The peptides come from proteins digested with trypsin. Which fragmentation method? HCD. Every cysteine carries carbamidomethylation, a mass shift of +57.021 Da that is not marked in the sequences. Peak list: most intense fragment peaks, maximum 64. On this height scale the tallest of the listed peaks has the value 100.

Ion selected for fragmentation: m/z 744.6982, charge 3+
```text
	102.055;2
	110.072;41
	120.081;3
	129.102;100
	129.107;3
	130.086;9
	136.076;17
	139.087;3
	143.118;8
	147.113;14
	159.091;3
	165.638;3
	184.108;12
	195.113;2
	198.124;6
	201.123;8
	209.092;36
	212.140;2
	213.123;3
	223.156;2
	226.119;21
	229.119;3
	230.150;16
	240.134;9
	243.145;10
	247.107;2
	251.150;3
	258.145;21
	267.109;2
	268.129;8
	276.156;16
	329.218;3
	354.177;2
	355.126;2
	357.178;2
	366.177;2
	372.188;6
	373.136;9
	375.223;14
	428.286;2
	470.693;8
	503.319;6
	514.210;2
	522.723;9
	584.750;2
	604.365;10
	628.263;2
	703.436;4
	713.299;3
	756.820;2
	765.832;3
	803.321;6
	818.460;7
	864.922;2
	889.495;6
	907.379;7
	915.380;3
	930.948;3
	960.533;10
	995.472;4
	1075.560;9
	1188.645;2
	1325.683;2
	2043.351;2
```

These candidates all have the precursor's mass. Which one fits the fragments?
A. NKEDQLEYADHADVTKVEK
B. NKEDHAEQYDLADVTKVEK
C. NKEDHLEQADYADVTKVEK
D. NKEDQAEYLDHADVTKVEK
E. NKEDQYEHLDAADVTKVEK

Final answer: E, NKEDQYEHLDAADVTKVEK. b and y ions with a match: 12 for A, 12 for B, 12 for C, 12 for D and 17 for E.

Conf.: 99%
Fragment ions:
| m/z | ion |
|---|---|
| 102.06 | immonium E |
| 110.07 | immonium H |
| 129.10 | y_1-H2O |
| 130.09 | y_1-NH3 |
| 136.08 | immonium Y |
| 147.11 | y_1 |
| 201.12 | internal-VT |
| 212.14 | internal-TK-H2O |
| 223.16 | internal-HL-CO |
| 226.12 | b_2-NH3 |
| 229.12 | internal-LD |
| 230.15 | internal-TK |
| 243.15 | b_2 |
| 251.15 | internal-HL |
| 258.15 | y_2-H2O |
| 267.11 | internal-EH |
| 276.16 | y_2 |
| 329.22 | internal-VTK |
| 354.18 | b_3-H2O |
| 355.13 | internal-EDQ-H2O |
| 357.18 | internal-AADV |
| 366.18 | internal-HLD |
| 372.19 | b_3 |
| 373.14 | internal-EDQ |
| 375.22 | y_3 |
| 428.29 | internal-VTKV |
| 503.32 | y_4 |
| 514.21 | b_8-NH3++ |
| 522.72 | b_8++ |
| 604.37 | y_5 |
| 628.26 | b_10-NH3++ |
| 703.44 | y_6 |
| 756.82 | b_13-NH3++ |
| 818.46 | y_7 |
| 864.92 | y_15-NH3++ |
| 889.50 | y_8 |
| 907.38 | b_7 |
| 930.95 | y_16++ |
| 960.53 | y_9 |
| 995.47 | y_17++ |
| 1075.56 | y_10 |
| 1188.65 | y_11 |